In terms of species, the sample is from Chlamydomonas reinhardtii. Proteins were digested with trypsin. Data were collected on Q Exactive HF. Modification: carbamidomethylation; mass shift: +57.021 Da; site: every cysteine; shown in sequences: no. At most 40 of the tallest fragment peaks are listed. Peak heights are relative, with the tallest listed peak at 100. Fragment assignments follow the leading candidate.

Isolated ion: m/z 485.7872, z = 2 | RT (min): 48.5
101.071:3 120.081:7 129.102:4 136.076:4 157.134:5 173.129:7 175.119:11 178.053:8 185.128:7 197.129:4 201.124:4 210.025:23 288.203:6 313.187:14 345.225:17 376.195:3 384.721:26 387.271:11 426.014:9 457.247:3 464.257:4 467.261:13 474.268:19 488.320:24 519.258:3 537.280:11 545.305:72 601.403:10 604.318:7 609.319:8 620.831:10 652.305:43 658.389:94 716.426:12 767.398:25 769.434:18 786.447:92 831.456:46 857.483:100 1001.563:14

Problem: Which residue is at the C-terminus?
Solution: Arginine [R].

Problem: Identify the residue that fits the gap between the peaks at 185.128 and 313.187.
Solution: The step is 128.059; glutamine (Q) has residue mass 128.059 and matches it.

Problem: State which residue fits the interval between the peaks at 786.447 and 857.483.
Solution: gap=71.036; residue=alanine (A); residue mass=71.037

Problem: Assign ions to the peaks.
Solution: 101.07 = imm(Q) | 157.13 = a2 | 175.12 = y1 | 185.13 = b2 | 288.20 = y2 | 313.19 = b3 | 345.23 = y3 | 384.72 = y7-H2O^2+ | 474.27 = y4 | 545.31 = y5 | 609.32 = b6-NH3 | 658.39 = y6 | 786.45 = y7 | 857.48 = y8

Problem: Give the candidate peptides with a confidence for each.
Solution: IAQLAEGIR (0.99)

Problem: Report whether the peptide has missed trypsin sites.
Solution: No missed sites.

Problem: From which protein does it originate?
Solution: glutamate-5-semialdehyde dehydrogenase (CHLRE_03g146527v5, A0A2K3DVH9), residues 283 to 291.

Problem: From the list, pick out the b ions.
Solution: b2 and b3.